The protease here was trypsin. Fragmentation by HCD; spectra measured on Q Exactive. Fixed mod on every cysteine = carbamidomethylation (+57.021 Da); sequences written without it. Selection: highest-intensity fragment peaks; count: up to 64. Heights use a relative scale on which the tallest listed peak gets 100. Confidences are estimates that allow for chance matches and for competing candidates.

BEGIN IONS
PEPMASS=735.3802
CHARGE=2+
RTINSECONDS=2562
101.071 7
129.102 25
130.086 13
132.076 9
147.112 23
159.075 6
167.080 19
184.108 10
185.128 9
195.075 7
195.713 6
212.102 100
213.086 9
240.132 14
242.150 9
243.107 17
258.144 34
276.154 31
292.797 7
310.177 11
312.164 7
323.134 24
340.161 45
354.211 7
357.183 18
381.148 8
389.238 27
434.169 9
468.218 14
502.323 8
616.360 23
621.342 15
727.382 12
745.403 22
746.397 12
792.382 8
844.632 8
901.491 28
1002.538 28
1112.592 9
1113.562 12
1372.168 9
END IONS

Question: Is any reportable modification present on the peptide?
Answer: No modifications to list.

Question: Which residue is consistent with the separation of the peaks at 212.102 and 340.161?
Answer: The match is glutamine (Q): gap 128.059, residue mass 128.059.

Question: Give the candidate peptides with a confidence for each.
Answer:
#1 PNQQTGVEGGIIEK - 0.99

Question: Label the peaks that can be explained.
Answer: 212.102 [b2] | 340.161 [b3] | 258.144 [y2-H2O] | 276.154 [y2] | 1002.538 [y10] | 901.491 [y9] | 389.238 [y3] | 129.102 [y1-H2O] | 323.134 [b3-NH3] | 147.112 [y1] | 616.360 [y6] | 745.403 [y7] | 243.107 [int. NQ] | 468.218 [b4] | 130.086 [y1-NH3] | 1113.562 [y11-NH3] | 727.382 [y7-H2O] | 184.108 [a2] | 1112.592 [y11-H2O] | 502.323 [y4] | 312.164 [a3] | 101.071 [imm Q] | 195.075 [b2-NH3] | 159.075 [int. TG]

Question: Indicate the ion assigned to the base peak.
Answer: Ion: b2. m/z: 212.102. Corresponds to the first 2 residues (PN), charge 1+.

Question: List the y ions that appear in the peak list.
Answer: y1, y2, y3, y4, y6, y7, y9 and y10.

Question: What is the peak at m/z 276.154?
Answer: At m/z 276.154: y2, corresponding to the last 2 residues (EK), charge 1+.